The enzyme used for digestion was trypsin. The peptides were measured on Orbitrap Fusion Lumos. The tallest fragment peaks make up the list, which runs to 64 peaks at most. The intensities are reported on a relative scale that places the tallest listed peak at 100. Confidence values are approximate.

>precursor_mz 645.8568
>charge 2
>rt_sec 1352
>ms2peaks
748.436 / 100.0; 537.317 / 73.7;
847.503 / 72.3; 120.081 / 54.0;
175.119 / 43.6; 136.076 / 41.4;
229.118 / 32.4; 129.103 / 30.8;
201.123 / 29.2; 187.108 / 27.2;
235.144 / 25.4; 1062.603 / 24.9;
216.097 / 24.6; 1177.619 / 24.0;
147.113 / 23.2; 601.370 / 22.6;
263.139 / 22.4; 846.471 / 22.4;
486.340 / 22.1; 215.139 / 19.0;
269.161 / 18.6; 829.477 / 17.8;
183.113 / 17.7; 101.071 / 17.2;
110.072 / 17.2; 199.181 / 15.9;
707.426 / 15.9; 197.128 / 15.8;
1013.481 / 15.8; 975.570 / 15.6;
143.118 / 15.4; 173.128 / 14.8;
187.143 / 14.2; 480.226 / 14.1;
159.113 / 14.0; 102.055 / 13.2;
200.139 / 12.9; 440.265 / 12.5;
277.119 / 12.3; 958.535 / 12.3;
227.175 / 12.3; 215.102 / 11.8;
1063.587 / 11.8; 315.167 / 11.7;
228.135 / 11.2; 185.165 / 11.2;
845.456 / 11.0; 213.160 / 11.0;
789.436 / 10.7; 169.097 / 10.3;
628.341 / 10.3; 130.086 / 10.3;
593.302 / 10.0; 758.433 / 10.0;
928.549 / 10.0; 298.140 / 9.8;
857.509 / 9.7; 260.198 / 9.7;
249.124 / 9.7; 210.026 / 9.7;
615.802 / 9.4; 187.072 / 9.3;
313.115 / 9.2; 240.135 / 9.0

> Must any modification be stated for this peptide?
No.

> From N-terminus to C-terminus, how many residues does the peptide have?
A total of 11 residues.

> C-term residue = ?
R, arginine.

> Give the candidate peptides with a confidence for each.
LDSQVFDVIVR
P(correct): 99%

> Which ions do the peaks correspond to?
101.071: imm(Q), 120.081: imm(F), 175.119: y1, 201.123: a2, 229.118: b2, 298.140: b3-H2O, 315.167: int. SQV, 486.340: y4, 601.370: y5, 748.436: y6, 847.503: y7, 958.535: y8-NH3, 975.570: y8, 1062.603: y9, 1177.619: y10

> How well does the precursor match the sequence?
The error is +0.8 ppm, given a calculated m/z of 645.8563.

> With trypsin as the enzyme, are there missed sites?
Missed cleavages: none.